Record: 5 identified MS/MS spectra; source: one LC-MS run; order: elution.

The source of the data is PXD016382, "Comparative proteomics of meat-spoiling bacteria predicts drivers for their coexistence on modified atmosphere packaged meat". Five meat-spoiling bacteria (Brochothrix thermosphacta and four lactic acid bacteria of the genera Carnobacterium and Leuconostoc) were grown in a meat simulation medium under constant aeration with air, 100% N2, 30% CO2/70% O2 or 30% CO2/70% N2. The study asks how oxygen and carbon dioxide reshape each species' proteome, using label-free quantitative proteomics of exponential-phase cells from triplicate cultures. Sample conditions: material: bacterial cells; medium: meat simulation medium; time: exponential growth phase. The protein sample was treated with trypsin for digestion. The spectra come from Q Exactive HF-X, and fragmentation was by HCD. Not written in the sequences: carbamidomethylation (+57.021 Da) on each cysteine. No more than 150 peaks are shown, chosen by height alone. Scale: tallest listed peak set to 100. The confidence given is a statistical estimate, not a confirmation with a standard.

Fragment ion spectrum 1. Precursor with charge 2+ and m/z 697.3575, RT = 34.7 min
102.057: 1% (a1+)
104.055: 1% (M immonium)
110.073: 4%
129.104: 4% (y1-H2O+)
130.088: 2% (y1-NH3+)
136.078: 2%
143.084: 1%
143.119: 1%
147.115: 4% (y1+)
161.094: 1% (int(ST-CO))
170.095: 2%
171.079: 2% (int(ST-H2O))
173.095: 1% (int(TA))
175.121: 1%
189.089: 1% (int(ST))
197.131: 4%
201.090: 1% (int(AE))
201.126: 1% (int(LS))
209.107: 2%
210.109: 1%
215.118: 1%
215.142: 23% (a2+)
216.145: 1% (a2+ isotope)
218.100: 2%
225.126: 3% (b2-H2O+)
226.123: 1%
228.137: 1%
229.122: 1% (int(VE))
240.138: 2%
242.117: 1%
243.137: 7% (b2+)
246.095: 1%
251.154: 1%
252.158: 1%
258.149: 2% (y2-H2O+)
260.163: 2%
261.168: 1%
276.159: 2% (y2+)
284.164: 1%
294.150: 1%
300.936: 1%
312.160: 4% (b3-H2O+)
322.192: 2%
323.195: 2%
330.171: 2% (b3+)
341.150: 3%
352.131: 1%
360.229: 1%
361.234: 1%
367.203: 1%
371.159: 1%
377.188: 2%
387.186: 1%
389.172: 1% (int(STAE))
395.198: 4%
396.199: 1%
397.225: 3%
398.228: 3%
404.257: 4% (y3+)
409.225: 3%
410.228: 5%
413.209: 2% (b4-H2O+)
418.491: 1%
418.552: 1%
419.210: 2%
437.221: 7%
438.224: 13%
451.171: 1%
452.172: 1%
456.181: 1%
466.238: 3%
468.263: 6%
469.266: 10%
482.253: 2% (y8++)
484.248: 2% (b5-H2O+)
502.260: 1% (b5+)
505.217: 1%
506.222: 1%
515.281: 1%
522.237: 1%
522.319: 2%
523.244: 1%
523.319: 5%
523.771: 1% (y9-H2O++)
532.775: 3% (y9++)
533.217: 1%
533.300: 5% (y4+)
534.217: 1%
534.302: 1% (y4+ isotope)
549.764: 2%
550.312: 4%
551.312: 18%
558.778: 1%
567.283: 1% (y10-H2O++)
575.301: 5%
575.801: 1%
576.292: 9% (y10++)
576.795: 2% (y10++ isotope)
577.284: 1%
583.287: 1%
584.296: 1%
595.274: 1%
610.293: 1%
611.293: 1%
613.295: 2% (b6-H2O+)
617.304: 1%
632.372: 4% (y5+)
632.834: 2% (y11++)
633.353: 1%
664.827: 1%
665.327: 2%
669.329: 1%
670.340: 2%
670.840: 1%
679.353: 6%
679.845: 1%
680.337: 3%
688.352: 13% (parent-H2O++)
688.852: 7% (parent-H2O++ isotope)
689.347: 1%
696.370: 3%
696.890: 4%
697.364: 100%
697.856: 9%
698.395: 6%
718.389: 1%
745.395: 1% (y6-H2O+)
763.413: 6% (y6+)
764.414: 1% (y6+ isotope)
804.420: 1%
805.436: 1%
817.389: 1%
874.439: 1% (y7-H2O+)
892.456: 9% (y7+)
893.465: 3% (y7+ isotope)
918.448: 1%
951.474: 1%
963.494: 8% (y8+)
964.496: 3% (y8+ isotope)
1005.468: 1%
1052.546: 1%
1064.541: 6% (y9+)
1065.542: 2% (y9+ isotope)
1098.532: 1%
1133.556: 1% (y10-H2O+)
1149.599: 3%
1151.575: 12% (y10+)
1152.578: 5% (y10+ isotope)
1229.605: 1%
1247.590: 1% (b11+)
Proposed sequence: ELSTAEMVEKEK
Probability correct: 99%

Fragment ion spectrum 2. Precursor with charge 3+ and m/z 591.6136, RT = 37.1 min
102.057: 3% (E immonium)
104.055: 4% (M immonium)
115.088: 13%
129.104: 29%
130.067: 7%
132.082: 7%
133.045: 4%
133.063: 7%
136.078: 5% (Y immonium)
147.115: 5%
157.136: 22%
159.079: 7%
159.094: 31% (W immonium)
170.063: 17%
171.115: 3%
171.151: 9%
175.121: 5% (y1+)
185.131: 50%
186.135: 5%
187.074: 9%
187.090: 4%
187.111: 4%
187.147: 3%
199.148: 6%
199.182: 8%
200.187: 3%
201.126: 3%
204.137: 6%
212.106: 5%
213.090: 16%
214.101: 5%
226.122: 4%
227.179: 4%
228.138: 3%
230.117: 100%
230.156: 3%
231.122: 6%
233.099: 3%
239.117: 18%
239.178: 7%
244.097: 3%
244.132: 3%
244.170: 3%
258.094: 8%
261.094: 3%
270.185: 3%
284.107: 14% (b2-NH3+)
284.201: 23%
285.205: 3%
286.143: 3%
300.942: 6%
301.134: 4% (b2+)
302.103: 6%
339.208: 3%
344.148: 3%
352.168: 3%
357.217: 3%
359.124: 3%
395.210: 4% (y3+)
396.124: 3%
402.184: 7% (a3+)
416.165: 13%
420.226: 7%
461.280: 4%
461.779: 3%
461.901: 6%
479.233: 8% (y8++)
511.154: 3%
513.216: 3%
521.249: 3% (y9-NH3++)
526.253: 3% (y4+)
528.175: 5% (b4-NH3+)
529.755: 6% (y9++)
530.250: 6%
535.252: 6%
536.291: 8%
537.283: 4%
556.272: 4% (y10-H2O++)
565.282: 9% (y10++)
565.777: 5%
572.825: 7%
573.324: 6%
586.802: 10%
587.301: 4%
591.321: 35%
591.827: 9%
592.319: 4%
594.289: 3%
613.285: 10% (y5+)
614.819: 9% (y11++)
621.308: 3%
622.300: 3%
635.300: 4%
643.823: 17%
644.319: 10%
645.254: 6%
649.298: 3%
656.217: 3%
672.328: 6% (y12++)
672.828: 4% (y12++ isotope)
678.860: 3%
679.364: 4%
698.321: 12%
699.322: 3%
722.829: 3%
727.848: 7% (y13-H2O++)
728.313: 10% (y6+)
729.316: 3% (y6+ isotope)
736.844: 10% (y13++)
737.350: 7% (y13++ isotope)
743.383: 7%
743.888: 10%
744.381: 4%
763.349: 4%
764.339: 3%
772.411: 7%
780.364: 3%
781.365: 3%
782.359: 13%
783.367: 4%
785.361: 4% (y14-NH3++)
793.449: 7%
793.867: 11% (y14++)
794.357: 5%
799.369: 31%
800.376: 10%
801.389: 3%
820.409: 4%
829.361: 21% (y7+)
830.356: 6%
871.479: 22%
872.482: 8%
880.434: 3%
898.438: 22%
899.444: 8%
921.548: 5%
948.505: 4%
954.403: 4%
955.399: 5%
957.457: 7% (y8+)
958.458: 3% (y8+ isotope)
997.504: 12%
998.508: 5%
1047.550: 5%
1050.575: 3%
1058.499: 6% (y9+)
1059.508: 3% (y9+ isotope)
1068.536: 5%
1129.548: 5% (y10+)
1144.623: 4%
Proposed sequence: WNEDVATKTDSMYGR
Probability correct: 90%
Probably co-isolated: IAVVTYDSASR/2 at m/z 591.32, with b2+ 185.131, b3+ 284.201, y4+ 420.226, y5+ 535.252, y6+ 698.321, y7+ 799.369, y8+ 898.438, y9+ 997.504

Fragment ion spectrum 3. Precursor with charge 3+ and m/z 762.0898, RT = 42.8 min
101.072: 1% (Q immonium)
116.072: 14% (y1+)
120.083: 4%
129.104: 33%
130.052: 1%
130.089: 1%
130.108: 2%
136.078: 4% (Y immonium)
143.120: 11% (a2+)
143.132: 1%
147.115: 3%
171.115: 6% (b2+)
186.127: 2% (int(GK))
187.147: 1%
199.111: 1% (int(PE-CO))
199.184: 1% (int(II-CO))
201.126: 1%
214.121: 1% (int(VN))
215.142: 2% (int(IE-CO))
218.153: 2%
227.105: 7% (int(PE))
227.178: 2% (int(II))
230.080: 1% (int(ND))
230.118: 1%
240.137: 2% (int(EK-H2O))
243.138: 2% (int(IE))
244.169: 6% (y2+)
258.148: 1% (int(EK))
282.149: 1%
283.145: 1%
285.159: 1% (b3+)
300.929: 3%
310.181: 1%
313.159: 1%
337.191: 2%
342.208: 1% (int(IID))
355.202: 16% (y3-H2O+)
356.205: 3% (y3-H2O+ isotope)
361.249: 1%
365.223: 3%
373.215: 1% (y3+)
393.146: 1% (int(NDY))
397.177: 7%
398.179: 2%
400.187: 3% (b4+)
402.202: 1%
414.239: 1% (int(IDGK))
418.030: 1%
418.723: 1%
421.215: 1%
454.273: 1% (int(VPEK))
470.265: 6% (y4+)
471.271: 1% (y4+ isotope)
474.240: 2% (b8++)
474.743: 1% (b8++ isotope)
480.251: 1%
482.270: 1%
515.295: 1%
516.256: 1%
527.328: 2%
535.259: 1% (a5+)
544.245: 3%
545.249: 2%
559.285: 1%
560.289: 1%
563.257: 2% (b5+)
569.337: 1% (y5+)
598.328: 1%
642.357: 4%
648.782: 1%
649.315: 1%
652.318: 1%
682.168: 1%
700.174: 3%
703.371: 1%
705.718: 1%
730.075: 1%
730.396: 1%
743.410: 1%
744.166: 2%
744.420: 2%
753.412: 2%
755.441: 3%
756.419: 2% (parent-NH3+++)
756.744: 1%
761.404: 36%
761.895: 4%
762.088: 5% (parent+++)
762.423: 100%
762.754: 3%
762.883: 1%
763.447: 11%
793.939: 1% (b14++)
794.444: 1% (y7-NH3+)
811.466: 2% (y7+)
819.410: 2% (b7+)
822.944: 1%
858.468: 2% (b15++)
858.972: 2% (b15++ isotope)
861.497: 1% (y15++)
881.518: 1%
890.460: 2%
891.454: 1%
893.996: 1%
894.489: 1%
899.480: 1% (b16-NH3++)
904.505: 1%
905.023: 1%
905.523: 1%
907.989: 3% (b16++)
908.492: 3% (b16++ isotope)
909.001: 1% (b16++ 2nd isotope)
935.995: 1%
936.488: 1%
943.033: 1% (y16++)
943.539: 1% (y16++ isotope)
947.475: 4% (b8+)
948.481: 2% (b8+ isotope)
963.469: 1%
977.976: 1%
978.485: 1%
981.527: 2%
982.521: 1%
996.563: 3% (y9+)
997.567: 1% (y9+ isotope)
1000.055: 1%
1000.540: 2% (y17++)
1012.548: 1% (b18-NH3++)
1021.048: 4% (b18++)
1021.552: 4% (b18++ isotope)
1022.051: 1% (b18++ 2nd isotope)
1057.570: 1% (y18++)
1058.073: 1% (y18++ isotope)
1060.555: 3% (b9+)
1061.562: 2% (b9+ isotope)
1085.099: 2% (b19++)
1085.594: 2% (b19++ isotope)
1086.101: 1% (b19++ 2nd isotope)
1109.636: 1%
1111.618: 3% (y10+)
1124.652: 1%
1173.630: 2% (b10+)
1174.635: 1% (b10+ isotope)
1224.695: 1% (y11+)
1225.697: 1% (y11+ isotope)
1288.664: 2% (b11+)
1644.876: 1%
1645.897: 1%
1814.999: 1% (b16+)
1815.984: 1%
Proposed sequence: AVNDYKQQIIDGKIEVPEKP
Probability correct: 99%

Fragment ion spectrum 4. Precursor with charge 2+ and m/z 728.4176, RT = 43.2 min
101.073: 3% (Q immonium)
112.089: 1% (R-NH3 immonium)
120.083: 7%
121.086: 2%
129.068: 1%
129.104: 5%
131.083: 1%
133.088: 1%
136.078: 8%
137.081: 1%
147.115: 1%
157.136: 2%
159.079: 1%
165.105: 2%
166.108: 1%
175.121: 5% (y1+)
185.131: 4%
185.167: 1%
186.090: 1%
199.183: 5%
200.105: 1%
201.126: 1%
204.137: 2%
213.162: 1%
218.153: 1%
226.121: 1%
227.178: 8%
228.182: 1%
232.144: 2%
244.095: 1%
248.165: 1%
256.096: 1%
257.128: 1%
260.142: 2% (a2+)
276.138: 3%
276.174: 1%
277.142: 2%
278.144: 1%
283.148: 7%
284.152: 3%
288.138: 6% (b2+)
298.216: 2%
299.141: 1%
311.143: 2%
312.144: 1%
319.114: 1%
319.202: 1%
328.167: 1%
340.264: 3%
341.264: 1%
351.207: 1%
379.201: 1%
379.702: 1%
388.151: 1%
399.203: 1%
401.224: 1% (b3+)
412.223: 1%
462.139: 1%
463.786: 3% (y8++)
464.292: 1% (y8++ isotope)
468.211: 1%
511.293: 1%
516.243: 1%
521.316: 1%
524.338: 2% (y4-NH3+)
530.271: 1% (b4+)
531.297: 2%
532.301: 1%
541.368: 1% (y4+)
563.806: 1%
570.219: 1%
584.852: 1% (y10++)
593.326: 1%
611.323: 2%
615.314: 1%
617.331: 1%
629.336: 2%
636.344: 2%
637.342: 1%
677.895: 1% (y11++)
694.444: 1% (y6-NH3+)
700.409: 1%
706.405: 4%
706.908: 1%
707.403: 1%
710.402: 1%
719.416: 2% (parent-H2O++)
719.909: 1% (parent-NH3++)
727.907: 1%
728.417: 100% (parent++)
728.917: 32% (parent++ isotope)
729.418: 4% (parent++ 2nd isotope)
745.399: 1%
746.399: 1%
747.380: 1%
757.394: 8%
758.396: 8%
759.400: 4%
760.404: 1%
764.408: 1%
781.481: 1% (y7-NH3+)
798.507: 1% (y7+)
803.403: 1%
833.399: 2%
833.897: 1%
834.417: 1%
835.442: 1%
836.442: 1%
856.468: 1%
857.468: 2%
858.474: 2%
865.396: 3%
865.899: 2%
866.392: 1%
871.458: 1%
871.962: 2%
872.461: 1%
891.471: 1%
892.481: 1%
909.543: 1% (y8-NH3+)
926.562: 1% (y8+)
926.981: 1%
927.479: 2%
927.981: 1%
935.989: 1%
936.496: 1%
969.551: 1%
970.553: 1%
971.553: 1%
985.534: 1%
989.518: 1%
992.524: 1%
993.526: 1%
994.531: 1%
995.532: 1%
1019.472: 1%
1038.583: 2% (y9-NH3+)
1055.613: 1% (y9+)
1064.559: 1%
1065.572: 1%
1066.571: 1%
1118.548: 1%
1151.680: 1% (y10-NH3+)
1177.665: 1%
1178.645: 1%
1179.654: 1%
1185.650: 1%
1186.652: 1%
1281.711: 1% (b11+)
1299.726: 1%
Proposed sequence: TWIEQSGLPIRR
Probability correct: 90%

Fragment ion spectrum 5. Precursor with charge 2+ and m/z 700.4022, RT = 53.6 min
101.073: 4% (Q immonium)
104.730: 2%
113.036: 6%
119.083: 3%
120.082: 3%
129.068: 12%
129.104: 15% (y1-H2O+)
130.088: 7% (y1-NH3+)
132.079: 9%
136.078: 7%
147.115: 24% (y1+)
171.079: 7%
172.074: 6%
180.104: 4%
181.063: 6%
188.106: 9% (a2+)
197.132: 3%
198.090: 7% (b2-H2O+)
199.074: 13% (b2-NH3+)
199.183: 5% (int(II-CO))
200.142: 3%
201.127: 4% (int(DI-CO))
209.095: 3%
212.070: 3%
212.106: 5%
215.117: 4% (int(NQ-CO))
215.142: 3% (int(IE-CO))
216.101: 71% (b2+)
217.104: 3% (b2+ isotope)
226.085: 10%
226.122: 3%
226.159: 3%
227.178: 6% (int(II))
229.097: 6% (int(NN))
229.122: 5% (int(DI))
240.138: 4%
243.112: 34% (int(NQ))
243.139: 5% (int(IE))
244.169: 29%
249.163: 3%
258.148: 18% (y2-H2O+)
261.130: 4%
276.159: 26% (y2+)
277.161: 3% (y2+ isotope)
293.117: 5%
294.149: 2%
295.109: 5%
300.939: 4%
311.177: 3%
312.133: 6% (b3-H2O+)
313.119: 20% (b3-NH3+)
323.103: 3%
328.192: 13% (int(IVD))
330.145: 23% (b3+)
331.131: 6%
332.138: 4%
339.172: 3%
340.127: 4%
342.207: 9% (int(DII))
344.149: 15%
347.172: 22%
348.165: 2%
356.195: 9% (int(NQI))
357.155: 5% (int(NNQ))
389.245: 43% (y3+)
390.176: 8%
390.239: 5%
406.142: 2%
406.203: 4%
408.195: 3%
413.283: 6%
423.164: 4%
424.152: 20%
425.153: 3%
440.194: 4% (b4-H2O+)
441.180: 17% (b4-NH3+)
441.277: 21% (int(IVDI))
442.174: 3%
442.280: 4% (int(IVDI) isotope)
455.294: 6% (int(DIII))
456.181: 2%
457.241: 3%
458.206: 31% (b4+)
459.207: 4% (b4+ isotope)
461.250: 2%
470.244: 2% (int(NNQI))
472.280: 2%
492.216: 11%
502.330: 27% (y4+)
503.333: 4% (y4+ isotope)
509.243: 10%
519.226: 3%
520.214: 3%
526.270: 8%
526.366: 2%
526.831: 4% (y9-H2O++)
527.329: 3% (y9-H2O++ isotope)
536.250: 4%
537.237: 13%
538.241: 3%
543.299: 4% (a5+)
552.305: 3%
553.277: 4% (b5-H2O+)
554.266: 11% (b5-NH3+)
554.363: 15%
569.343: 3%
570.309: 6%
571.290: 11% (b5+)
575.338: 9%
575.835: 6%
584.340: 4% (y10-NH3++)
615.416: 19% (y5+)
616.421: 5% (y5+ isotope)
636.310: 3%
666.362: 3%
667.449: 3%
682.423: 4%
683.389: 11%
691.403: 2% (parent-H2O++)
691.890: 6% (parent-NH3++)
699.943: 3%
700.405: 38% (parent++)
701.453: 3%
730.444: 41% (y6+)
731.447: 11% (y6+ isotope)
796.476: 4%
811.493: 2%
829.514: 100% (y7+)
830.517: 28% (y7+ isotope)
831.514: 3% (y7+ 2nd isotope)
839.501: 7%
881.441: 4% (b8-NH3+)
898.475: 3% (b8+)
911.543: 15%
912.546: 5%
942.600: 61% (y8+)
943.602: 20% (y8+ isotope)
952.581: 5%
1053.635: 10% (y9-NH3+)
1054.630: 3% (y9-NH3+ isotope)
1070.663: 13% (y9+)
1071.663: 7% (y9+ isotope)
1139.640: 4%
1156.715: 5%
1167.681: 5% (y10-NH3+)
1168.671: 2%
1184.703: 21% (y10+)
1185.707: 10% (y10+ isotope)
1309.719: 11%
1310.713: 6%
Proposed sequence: TNNQIVDIIIEK
Probability correct: 99%